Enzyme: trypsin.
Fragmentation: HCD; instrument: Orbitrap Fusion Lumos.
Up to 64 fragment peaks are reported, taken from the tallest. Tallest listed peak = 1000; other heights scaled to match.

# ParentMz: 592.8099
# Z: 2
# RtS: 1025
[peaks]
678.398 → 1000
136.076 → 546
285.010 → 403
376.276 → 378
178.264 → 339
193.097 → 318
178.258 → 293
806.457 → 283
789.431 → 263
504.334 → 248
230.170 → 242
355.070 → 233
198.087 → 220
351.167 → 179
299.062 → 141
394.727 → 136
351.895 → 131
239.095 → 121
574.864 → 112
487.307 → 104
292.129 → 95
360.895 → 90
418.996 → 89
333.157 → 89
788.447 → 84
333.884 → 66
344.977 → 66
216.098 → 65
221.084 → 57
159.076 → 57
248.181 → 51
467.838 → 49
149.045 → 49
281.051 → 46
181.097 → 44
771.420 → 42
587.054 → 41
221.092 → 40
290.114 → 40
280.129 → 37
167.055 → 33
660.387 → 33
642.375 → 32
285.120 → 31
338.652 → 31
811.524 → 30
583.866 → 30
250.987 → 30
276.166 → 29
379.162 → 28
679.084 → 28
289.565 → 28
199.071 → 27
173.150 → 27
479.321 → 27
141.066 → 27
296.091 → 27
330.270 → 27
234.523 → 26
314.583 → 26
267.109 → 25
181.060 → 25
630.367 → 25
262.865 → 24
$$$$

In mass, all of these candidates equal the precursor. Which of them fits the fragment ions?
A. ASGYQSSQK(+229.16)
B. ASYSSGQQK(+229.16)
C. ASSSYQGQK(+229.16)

ASGYQSSQK(+229.16), labeled A. For the b and y ions, the match counts are 7 for A, 3 for B and 3 for C.

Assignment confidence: 99%
Identified fragments: 678.398 y4+, 136.076 Y immonium, 376.276 y1+, 193.097 internal GY-CO, 806.457 y5+, 789.431 y5-NH3+, 504.334 y2+, 230.170 tag ion, 198.087 b3-H2O+, 351.167 a4+, 394.727 y5-H2O++, 487.307 y2-NH3+, 292.129 internal YQ, 788.447 y5-H2O+, 216.098 b3+, 159.076 b2+, 221.092 internal GY, 660.387 y4-H2O+, 379.162 b4+, 141.066 b2-H2O+